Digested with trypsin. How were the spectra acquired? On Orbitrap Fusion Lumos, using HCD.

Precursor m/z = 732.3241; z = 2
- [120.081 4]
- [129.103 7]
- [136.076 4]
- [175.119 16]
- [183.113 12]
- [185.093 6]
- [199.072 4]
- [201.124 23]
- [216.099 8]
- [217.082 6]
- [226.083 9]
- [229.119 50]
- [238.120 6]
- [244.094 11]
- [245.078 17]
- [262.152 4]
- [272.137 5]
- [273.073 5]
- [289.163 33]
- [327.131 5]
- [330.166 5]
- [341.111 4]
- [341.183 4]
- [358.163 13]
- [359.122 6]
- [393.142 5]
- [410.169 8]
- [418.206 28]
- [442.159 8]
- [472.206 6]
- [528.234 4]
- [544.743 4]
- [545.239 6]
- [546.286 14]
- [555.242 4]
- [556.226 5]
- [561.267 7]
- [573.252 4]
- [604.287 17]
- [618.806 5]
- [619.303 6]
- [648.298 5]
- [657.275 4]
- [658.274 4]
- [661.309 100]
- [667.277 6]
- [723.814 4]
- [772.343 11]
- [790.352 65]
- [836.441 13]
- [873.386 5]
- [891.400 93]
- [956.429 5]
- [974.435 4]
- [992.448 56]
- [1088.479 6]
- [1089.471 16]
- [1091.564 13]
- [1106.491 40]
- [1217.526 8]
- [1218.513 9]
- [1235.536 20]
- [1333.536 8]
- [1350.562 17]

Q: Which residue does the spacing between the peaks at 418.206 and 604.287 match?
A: The gap comes to 186.081. The residue that fits is tryptophan (W), residue mass 186.079.

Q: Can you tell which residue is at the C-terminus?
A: R = arginine.

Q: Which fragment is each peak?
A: y1 +R at 175.119; y2 +N at 289.163; y3 +E at 418.206; y4 +W at 604.287; y5 +G at 661.309; y6 +E at 790.352; y7 +T at 891.400; y8 +T at 992.448; y9 +N at 1106.491; y10 +E at 1235.536; y11 +D at 1350.562; b2 +LD at 229.119; b3 +E at 358.163; b4 +N at 472.206; b5 +T at 573.252; y2-NH3 at 272.137; y6-H2O at 772.343; y7-H2O at 873.386; y8-H2O at 974.435; y9-H2O at 1088.479; y9-NH3 at 1089.471; y9-H2O^2 at 544.743; y9-NH3^2 at 545.239; y10-H2O at 1217.526; y10-NH3 at 1218.513; y11-NH3 at 1333.536; y11-NH3^2 at 667.277; b5-H2O at 555.242; b5-NH3 at 556.226; b6-NH3 at 657.275; a2 at 201.124; a3 at 330.166; precursor-NH3^2 at 723.814; int NT at 216.099; int DE-CO at 217.082; int EN-H2O at 226.083; int EN at 244.094; int DE at 245.078; int DEN-H2O at 341.111; int DEN at 359.122

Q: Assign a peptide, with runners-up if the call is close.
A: LDENTTEGWENR (confidence 99%)